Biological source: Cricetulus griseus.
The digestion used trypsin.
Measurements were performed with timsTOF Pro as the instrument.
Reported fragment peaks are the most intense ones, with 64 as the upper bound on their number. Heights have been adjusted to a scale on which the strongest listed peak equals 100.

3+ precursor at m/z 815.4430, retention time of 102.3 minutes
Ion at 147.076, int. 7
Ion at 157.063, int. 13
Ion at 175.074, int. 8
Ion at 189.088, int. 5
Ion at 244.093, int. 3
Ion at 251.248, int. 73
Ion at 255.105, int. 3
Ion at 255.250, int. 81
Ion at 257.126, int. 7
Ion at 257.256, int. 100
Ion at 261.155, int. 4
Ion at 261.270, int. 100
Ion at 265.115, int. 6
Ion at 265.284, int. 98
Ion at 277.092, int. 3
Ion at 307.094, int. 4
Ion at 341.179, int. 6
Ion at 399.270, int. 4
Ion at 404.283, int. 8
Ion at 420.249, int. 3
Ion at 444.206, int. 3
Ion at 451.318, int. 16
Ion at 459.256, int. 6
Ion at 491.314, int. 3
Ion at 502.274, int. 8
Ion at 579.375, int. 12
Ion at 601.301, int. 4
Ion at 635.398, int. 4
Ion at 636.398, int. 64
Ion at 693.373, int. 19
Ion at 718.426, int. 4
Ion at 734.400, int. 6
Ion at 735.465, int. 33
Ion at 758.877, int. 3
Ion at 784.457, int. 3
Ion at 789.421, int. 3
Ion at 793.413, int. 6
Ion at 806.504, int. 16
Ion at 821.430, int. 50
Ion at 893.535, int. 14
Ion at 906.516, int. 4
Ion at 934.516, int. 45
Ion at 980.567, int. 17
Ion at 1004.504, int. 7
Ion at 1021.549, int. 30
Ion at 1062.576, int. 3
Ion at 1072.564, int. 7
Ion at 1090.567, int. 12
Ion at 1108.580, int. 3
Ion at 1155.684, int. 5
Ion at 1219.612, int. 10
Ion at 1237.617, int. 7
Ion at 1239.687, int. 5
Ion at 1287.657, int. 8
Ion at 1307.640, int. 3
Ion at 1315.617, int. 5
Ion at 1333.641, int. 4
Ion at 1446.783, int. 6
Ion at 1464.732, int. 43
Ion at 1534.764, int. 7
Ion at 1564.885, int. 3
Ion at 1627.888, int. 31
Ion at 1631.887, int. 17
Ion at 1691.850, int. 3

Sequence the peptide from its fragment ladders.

With a charge of 3+, the precursor at m/z 815.4430 amounts to 2443.307 Da as a neutral molecule.

y ladder from the C-terminus, baseline water + proton = 19.018:
y1 451.318: +432.300 = K(+304.21)
y2 579.375: +128.057 = Q
y3 636.398: +57.023 = G
y4 735.465: +99.067 = V
y5 806.504: +71.039 = A
y6 893.535: +87.031 = S
y7 980.567: +87.032 = S
Difference between MH+ and the last y ion: 1463.75 = an open gap

Reading from the N-terminal end, the b series starts at a proton (1.007):
b1 404.283: +403.276 = V with the terminal +304.21
b2 491.314: +87.031 = S
b4 693.373: +202.059 = a gap that could be A + M, or D + S
b5 821.430: +128.057 = Q
b6 934.516: +113.086 = L/I
b7 1021.549: +87.033 = S
b8 1108.580: +87.031 = S
b9 1237.617: +129.037 = E
b11 1464.732: +227.115 = a gap that could be L/I + N, or Q + V

Putting the steps together: (tmtpro)-VS[202.059]QLSSE[227.115]SSAVGQK(tmtpro). This is not a full sequence. Leu and Ile weigh the same, so both are written L.

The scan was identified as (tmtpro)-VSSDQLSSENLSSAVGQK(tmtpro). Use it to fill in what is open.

202.059 Da is SD, whose residues add up to 202.059.
227.115 Da is NL, whose residues add up to 227.127.
Its calculated mass is 2443.305 Da, and the precursor gives 2443.307.

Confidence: 99%
Marked peaks: [(404.28, "b1"), (444.21, "internal SDQL"), (451.32, "y1"), (491.31, "b2"), (579.38, "y2"), (636.40, "y3"), (693.37, "b4"), (735.47, "y4"), (806.50, "y5"), (821.43, "b5"), (893.54, "y6"), (906.52, "a6"), (934.52, "b6"), (980.57, "y7"), (1021.55, "b7"), (1090.57, "b8-H2O"), (1108.58, "b8"), (1219.61, "b9-H2O"), (1237.62, "b9"), (1333.64, "b10-H2O"), (1464.73, "b11"), (1534.76, "b12-NH3"), (1691.85, "b14-H2O")]